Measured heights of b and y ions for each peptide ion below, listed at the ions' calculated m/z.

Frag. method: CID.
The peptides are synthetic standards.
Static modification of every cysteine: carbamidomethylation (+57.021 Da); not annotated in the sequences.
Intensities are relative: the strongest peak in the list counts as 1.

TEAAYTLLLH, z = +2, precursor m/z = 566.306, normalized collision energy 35
901.514: 1.00 y8
759.440: 0.51 y6
231.098: 0.45 b2
596.377: 0.32 y5
830.477: 0.32 y7
302.135: 0.27 b3
976.535: 0.22 b9
373.172: 0.20 b4
536.235: 0.15 b5
495.329: 0.13 y4
382.245: 0.12 y3
863.451: 0.07 b8
269.161: 0.07 y2
750.367: 0.05 b7
637.283: 0.04 b6
451.261: 0.04 y8²⁺
515.782: 0.03 y9²⁺
380.224: 0.01 y6²⁺
1030.557: 0.01 y9
415.742: 0.01 y7²⁺

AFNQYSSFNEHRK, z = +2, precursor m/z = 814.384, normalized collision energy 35
1004.491: 1.00 y8
705.331: 0.70 y11²⁺
1167.554: 0.54 y9
741.331: 0.54 b12²⁺
917.459: 0.44 y7
778.866: 0.42 y12²⁺
440.273: 0.33 y3
683.358: 0.26 y5
830.427: 0.19 y6
624.278: 0.18 b5
648.310: 0.15 y10²⁺
569.315: 0.13 y4
1325.555: 0.13 b11
461.214: 0.12 b4
1188.496: 0.11 b10
1295.613: 0.09 y10
303.214: 0.08 y2
711.310: 0.06 b6
584.281: 0.05 y9²⁺
1409.656: 0.05 y11
798.342: 0.05 b7
333.156: 0.04 b3
945.410: 0.02 b8
1059.453: 0.02 b9
1481.656: 0.02 b12
459.233: 0.01 y7²⁺
502.749: 0.01 y8²⁺

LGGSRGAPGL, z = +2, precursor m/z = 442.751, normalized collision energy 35
599.326: 1.00 b7
286.176: 0.81 y3
348.693: 0.16 b8²⁺
771.411: 0.12 y9
377.204: 0.11 b9²⁺
714.389: 0.09 y8
753.400: 0.08 b9
357.698: 0.07 y8²⁺
386.209: 0.07 y9²⁺
471.267: 0.03 b5
171.113: 0.03 b2
657.368: 0.01 y7
528.289: 0.01 b6
570.336: 0.01 y6
189.123: 0.01 y2
414.235: 0.01 y5
132.102: 0.01 y1
300.167: 0.01 b7²⁺
228.134: 0.01 b3
696.379: 0.01 b8
315.166: 0.01 b4
329.188: 0.01 y7²⁺
285.672: 0.01 y6²⁺
264.648: 0.01 b6²⁺
236.137: 0.01 b5²⁺

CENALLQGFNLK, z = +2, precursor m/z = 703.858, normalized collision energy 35
819.472: 1.00 y7
578.330: 0.77 y5
932.556: 0.48 y8
588.245: 0.35 b5
1117.636: 0.34 y10
475.161: 0.30 b4
829.387: 0.22 b7
1003.594: 0.19 y9
374.240: 0.18 y3
404.123: 0.16 b3
1033.477: 0.15 b9
521.308: 0.13 y4
1260.604: 0.11 b11
290.081: 0.11 b2
1147.520: 0.07 b10
886.409: 0.07 b8
260.197: 0.04 y2
559.322: 0.03 y10²⁺
410.240: 0.03 y7²⁺
623.843: 0.01 y11²⁺
1246.679: 0.01 y11
502.300: 0.01 y9²⁺

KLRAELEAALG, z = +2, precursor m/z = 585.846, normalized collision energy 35
548.330: 1.00 b10²⁺
491.788: 0.76 b9²⁺
982.568: 0.13 b9
456.269: 0.13 b8²⁺
929.505: 0.07 y9
911.531: 0.07 b8
840.494: 0.06 b7
356.229: 0.05 b6²⁺
469.325: 0.04 b4
1042.589: 0.04 y10
711.451: 0.04 b6
398.287: 0.04 b3
598.367: 0.03 b5
420.751: 0.03 b7²⁺
521.798: 0.03 y10²⁺
465.256: 0.03 y9²⁺
189.123: 0.02 y2
242.186: 0.01 b2
260.160: 0.01 y3
573.324: 0.01 y6
331.198: 0.01 y4
460.240: 0.01 y5
773.404: 0.01 y8
299.687: 0.01 b5²⁺
702.367: 0.01 y7
1095.652: 0.01 b10

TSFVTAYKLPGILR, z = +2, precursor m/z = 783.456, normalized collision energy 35
555.361: 1.00 y5
668.445: 0.84 y6
959.604: 0.77 y8
796.540: 0.63 y7
1131.688: 0.62 y10
1030.641: 0.49 y9
1011.551: 0.47 b9
689.416: 0.32 y12²⁺
566.348: 0.22 y10²⁺
615.882: 0.17 y11²⁺
607.309: 0.12 b6
770.372: 0.12 b7
1230.757: 0.08 y11
336.155: 0.07 b3
732.932: 0.07 y13²⁺
898.467: 0.05 b8
1391.793: 0.05 b13
435.224: 0.04 b4
536.271: 0.04 b5
458.309: 0.04 y4
288.203: 0.03 y2
515.824: 0.03 y9²⁺
1278.709: 0.03 b12
401.287: 0.03 y3
480.305: 0.02 y8²⁺
1108.604: 0.02 b10
506.279: 0.02 b9²⁺
1377.825: 0.01 y12
583.316: 0.01 b11²⁺
1165.625: 0.01 b11
696.400: 0.01 b13²⁺
449.737: 0.01 b8²⁺

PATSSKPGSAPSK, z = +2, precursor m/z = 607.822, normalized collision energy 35
643.341: 1.00 y7
572.304: 0.88 b6
523.777: 0.55 y11²⁺
559.296: 0.44 y12²⁺
331.198: 0.29 y3
771.436: 0.28 y8
884.447: 0.27 b10
1046.548: 0.18 y11
1117.585: 0.18 y12
858.468: 0.16 y9
945.500: 0.09 y10
270.145: 0.09 b3
726.378: 0.06 b8
429.738: 0.05 y9²⁺
442.727: 0.05 b10²⁺
402.235: 0.04 y4
357.177: 0.03 b4
981.500: 0.02 b11
444.209: 0.02 b5
1068.532: 0.02 b12

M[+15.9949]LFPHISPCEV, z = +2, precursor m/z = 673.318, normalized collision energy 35
614.778: 1.00 b10²⁺
842.423: 0.53 b7
504.212: 0.47 y4
938.440: 0.30 y8
755.391: 0.24 b6
591.244: 0.24 y5
1099.506: 0.19 b9
408.195: 0.17 b3
1085.508: 0.15 y9
261.127: 0.11 b2
505.248: 0.11 b4
642.307: 0.09 b5
550.257: 0.09 b9²⁺
939.476: 0.09 b8
543.258: 0.03 y9²⁺
247.129: 0.03 y2
599.800: 0.02 y10²⁺
421.197: 0.02 y7²⁺
704.328: 0.02 y6
407.159: 0.02 y3
841.387: 0.02 y7
470.241: 0.02 b8²⁺
1198.593: 0.01 y10

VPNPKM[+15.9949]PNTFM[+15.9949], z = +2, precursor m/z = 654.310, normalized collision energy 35
604.776: 1.00 y10²⁺
625.265: 0.62 y5
997.448: 0.54 y8
571.787: 0.54 b10²⁺
556.249: 0.33 y9²⁺
1142.566: 0.25 b10
313.122: 0.23 y2
683.354: 0.23 b6
995.498: 0.19 b9
499.228: 0.18 y8²⁺
1111.491: 0.17 y9
536.319: 0.17 b5
894.450: 0.14 b8
311.171: 0.12 b3
772.300: 0.12 y6
414.169: 0.08 y3
900.395: 0.05 y7
498.253: 0.03 b9²⁺
197.128: 0.03 b2
528.212: 0.02 y4
408.224: 0.01 b4
447.729: 0.01 b8²⁺
450.701: 0.01 y7²⁺
1208.544: 0.01 y10
780.407: 0.01 b7
342.181: 0.01 b6²⁺

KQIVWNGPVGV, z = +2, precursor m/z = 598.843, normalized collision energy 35
469.313: 1.00 b4
728.373: 0.87 y7
655.393: 0.50 b5
1022.578: 0.49 b9
511.793: 0.49 b9²⁺
542.293: 0.47 y6
540.303: 0.45 b10²⁺
827.441: 0.42 y8
428.250: 0.34 y5
769.436: 0.29 b6
370.245: 0.27 b3
371.229: 0.15 y4
826.457: 0.13 b7
462.259: 0.07 b8²⁺
940.525: 0.07 y9
175.108: 0.05 y2
257.161: 0.03 b2
923.510: 0.03 b8
1079.600: 0.03 b10
413.732: 0.02 b7²⁺
274.176: 0.01 y3
328.200: 0.01 b5²⁺
385.221: 0.01 b6²⁺
1068.584: 0.01 y10

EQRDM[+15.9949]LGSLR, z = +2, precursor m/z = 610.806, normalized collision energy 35
546.285: 1.00 y9²⁺
529.237: 0.20 b4
692.376: 0.14 y6
432.257: 0.08 y4
807.403: 0.05 y7
1046.494: 0.05 b9
414.210: 0.04 b3
545.341: 0.04 y5
789.356: 0.04 b6
482.256: 0.02 y8²⁺
933.409: 0.02 b8
288.203: 0.02 y2
375.235: 0.02 y3
175.119: 0.01 y1
846.377: 0.01 b7
676.272: 0.01 b5
258.108: 0.01 b2
523.750: 0.01 b9²⁺
1091.563: 0.01 y9
963.504: 0.01 y8
404.205: 0.01 y7²⁺
346.692: 0.01 y6²⁺
273.174: 0.01 y5²⁺
467.208: 0.01 b8²⁺
395.182: 0.01 b6²⁺

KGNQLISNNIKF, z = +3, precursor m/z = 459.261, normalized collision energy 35
541.309: 1.00 b5
541.801: 1.00 b10²⁺
722.383: 0.87 y6
605.849: 0.67 b11²⁺
428.225: 0.35 b4
428.238: 0.35 b8²⁺
654.393: 0.26 b6
835.467: 0.20 y7
1082.595: 0.20 b10
635.351: 0.13 y5
521.308: 0.10 y4
407.265: 0.09 y3
969.511: 0.03 b9
741.425: 0.03 b7
624.341: 0.02 y11²⁺
214.616: 0.01 b4²⁺
855.468: 0.01 b8
361.695: 0.01 y6²⁺
538.809: 0.01 y9²⁺
371.216: 0.01 b7²⁺
166.086: 0.01 y1
948.551: 0.01 y8
147.594: 0.01 y2²⁺
150.587: 0.01 b3²⁺
1076.610: 0.01 y9